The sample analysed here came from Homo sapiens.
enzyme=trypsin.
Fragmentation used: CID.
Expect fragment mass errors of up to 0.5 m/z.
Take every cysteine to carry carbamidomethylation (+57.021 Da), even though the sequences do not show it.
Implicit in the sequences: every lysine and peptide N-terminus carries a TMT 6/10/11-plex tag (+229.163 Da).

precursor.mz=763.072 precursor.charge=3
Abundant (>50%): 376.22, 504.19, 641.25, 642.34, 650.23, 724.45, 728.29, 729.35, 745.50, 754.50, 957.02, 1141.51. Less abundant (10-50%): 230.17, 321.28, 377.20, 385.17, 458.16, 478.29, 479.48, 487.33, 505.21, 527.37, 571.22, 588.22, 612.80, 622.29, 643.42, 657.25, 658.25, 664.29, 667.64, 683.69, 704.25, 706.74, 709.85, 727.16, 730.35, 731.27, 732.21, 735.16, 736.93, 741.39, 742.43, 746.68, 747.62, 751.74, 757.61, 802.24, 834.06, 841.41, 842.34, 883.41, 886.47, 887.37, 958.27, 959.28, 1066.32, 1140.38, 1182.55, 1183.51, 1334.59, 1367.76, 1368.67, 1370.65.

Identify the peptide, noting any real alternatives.
VEALDEACTDLLSHQK
Est. probability: 99%

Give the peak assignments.
y3++ at 321.28 | y1 at 376.22 | y1 13C at 377.20 | b2 at 458.16 | y2 at 504.19 | y2 13C at 505.21 | y3 at 641.25 | b4 at 642.34 | b4 13C at 643.42 | b10++ at 667.64 | y4 at 728.29 | y4 13C at 729.35 | y5 at 841.41 | b14-H2O++ at 883.41 | b6 at 886.47

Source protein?
Phosphorylase b kinase regulatory subunit alpha, skeletal muscle isoform (PHKA1, P46020), residues 837 to 852.

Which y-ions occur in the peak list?
y1, y2, y3, y4 and y5.

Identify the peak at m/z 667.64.
mz=667.64; ion=b10++; description=the first 10 residues (VEALDEACTD), charge 2+

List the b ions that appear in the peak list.
b2, b4, b6 and b10.